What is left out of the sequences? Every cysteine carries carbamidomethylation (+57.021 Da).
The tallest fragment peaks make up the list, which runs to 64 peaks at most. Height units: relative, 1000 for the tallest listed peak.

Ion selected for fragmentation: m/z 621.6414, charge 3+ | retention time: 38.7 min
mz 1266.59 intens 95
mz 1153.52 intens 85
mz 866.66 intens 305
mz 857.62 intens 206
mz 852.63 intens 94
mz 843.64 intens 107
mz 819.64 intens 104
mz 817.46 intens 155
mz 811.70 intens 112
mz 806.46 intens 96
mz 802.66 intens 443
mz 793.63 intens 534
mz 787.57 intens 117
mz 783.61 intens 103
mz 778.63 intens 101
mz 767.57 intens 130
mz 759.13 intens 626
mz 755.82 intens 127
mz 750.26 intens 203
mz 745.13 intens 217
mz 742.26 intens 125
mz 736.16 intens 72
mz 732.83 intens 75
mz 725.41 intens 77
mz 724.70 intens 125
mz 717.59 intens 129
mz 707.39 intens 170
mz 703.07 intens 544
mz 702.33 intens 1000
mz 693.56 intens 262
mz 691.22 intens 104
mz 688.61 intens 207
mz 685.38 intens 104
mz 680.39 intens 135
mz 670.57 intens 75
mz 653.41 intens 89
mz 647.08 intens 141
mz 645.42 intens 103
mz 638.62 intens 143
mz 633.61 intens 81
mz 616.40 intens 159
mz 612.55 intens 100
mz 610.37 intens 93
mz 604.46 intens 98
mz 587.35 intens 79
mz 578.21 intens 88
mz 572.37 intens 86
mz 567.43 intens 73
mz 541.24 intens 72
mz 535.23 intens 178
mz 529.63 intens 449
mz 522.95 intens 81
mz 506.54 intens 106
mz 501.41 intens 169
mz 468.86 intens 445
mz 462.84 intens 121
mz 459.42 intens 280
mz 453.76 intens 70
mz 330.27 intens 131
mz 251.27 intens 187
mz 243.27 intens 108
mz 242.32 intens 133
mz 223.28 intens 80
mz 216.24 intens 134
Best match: HLAHADGDSRNTQISQI
Certainty: 99%
Modified residues: none
Error: -0.4 ppm
Bond coverage: 9 of 16
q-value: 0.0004
Protein's organism: Pogona vitticeps
Neutral mass: 1861.902 Da
Order not fixed by the main ion series: H1-L2, A3-H4, A5-D6, G7-D8, S9-T12
What each peak is:
mz 1266.59 intens 95 [?]
mz 1153.52 intens 85 [?]
mz 866.66 intens 305 [b16(2+)]
mz 857.62 intens 206 [b16-H2O(2+)]
mz 852.63 intens 94 [?]
mz 843.64 intens 107 [?]
mz 819.64 intens 104 [?]
mz 817.46 intens 155 [b8]
mz 811.70 intens 112 [?]
mz 806.46 intens 96 [?]
mz 802.66 intens 443 [b15(2+)]
mz 793.63 intens 534 [b15-H2O(2+)]
mz 787.57 intens 117 [?]
mz 783.61 intens 103 [?]
mz 778.63 intens 101 [?]
mz 767.57 intens 130 [?]
mz 759.13 intens 626 [b14(2+)]
mz 755.82 intens 127 [?]
mz 750.26 intens 203 [?]
mz 745.13 intens 217 [?]
mz 742.26 intens 125 [?]
mz 736.16 intens 72 [?]
mz 732.83 intens 75 [?]
mz 725.41 intens 77 [?]
mz 724.70 intens 125 [?]
mz 717.59 intens 129 [?]
mz 707.39 intens 170 [?]
mz 703.07 intens 544 [y13(2+)]
mz 702.33 intens 1000 [b7 or b13(2+)]
mz 693.56 intens 262 [b13-H2O(2+)]
mz 691.22 intens 104 [?]
mz 688.61 intens 207 [?]
mz 685.38 intens 104 [?]
mz 680.39 intens 135 [?]
mz 670.57 intens 75 [?]
mz 653.41 intens 89 [?]
mz 647.08 intens 141 [?]
mz 645.42 intens 103 [b6]
mz 638.62 intens 143 [b12(2+)]
mz 633.61 intens 81 [?]
mz 616.40 intens 159 [?]
mz 612.55 intens 100 [?]
mz 610.37 intens 93 [?]
mz 604.46 intens 98 [?]
mz 587.35 intens 79 [?]
mz 578.21 intens 88 [b16(3+)]
mz 572.37 intens 86 [?]
mz 567.43 intens 73 [?]
mz 541.24 intens 72 [?]
mz 535.23 intens 178 [?]
mz 529.63 intens 449 [?]
mz 522.95 intens 81 [?]
mz 506.54 intens 106 [b14(3+)]
mz 501.41 intens 169 [?]
mz 468.86 intens 445 [b13(3+)]
mz 462.84 intens 121 [?]
mz 459.42 intens 280 [b4]
mz 453.76 intens 70 [?]
mz 330.27 intens 131 [y3-NH3]
mz 251.27 intens 187 [b2]
mz 243.27 intens 108 [?]
mz 242.32 intens 133 [y2-H2O]
mz 223.28 intens 80 [a2]
mz 216.24 intens 134 [?]

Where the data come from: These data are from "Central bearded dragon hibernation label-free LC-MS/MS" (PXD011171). In terms of species, the sample is from Pogona vitticeps. The digesting enzyme was trypsin. Instrument used: Orbitrap Fusion Lumos. Low-resolution MS/MS; allow 0.5 m/z on fragment masses.